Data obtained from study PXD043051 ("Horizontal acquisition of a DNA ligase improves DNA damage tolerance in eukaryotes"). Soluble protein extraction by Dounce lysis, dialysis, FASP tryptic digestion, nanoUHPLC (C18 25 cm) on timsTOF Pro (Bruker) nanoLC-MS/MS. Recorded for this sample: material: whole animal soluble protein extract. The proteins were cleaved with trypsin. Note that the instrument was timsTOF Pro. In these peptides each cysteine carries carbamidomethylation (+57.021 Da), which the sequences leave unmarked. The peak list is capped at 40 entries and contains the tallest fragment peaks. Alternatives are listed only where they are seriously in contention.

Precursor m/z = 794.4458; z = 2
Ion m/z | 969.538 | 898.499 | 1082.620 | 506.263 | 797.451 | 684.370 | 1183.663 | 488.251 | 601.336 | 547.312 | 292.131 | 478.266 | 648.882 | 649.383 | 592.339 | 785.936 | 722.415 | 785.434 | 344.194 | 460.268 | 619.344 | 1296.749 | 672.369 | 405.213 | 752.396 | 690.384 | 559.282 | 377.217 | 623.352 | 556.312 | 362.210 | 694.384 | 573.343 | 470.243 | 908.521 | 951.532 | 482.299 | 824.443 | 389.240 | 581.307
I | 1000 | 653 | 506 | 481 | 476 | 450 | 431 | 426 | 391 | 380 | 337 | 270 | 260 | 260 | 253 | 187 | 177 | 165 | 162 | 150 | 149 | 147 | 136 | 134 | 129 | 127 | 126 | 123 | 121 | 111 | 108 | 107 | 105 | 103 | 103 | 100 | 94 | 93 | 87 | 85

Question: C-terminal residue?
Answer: Residue: lysine (K).

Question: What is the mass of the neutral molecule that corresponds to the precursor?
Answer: 1586.877 Da [(m/z − 1.00728) × 2].

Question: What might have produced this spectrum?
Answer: SGFLTLATLHSALEK
Certainty: 0.99

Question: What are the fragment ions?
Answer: y3 (389.240), y5 (547.312), y6 (684.370), y7 (797.451), y8 (898.499), y9 (969.538), y10 (1082.620), y11 (1183.663), y11 2+ (592.339), y12 (1296.749), y12 2+ (648.882), y13 2+ (722.415), b3 (292.131), b4 (405.213), b5 (506.263), b6 (619.344), b7 (690.384), y9-H2O (951.532), b5-H2O (488.251), b6-H2O (601.336), b7-H2O (672.369), a4 (377.217), a5 (478.266), prec-H2O 2+ (785.434), prec-NH3 2+ (785.936), int FLT (362.210), y12 2+ M+1 (649.383)

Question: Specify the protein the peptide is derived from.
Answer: EF-hand domain-containing protein (JYZ213_LOCUS25220, A0A818N7Q3, Adineta steineri), residues 495 to 509; number of other genes with the same peptide: 4.

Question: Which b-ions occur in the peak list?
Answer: b3, b4, b5, b6 and b7.

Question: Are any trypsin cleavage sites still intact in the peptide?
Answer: No site was missed.

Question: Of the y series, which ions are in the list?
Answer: y3, y5, y6, y7, y8, y9, y10, y11, y12 and y13.